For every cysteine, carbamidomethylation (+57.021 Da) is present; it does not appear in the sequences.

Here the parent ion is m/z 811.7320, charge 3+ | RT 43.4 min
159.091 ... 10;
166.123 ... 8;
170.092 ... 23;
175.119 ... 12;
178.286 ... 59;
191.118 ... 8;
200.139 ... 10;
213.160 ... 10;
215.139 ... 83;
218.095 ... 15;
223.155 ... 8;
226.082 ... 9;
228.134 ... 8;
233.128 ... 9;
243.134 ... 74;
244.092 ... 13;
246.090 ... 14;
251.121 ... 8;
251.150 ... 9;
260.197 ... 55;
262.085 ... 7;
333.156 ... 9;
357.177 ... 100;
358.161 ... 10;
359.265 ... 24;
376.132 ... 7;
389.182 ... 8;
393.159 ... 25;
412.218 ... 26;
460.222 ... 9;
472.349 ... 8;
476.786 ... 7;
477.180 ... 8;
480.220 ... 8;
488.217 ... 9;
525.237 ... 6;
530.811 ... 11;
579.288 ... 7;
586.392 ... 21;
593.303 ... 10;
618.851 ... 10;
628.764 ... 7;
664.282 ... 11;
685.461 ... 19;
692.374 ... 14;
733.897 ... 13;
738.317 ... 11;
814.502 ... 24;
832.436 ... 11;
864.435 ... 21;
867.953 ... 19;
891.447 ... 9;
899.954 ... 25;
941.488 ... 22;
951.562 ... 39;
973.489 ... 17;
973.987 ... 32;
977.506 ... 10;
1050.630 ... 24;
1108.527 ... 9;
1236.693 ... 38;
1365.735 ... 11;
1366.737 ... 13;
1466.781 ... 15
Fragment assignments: 200.139 = int NI-CO | 213.160 = int IV | 215.139 = a2 | 218.095 = int NM-CO | 226.082 = int EN-H2O | 228.134 = int NI | 243.134 = b2 | 244.092 = int EN | 246.090 = int NM | 260.197 = y2 | 262.085 = int NM[Oxidation] | 333.156 = int FAN | 357.177 = b3 | 359.265 = y3 | 393.159 = int NMF | 460.222 = a4 | 472.349 = y4 | 480.220 = int HEVN | 488.217 = b4 | 586.392 = y5 | 618.851 = y11++ | 685.461 = y6 | 733.897 = y13++ | 814.502 = y7 | 832.436 = y15-CH4SO++ | 864.435 = y15++ | 867.953 = y16-CH4SO++ | 891.447 = y16-NH3++ | 899.954 = y16++ | 941.488 = y17-CH4SO++ | 951.562 = y8 | 973.489 = y17++ | 973.987 = y17++ iso1 | 1050.630 = y9 | 1236.693 = y11 | 1365.735 = y12 | 1366.737 = y12 iso1 | 1466.781 = y13
Potential peptides:
1. LENMFANM[Oxidation]TEGEVHEVNIVLK (0.99)
PTMs: oxidation on M8 | Error: +1.1 ppm | Backbone bonds with an ion: 16 of 20 | Protein: Translation initiation factor IF-2 (infB, P0A706) | Position in protein: 674-694 | Protein's organism: Escherichia coli | Stretches of unproven order: L1-E2, N7-M8, G11-E12, L20-K21

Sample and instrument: The biological source of the sample is Escherichia coli. Sample conditions: run type: fraction series; strain: K12; material: affinity pull-down eluate from cell lysate; genotype: SPA-tagged nusG; treatment: anti-FLAG pull-down, bait NusG; extract: sulfo-SDA crosslinked tryptic peptides, peptide size exclusion fraction; fraction: SEC fraction 07. Peptides were generated by digestion with trypsin. The measurements were made on Orbitrap Fusion Lumos.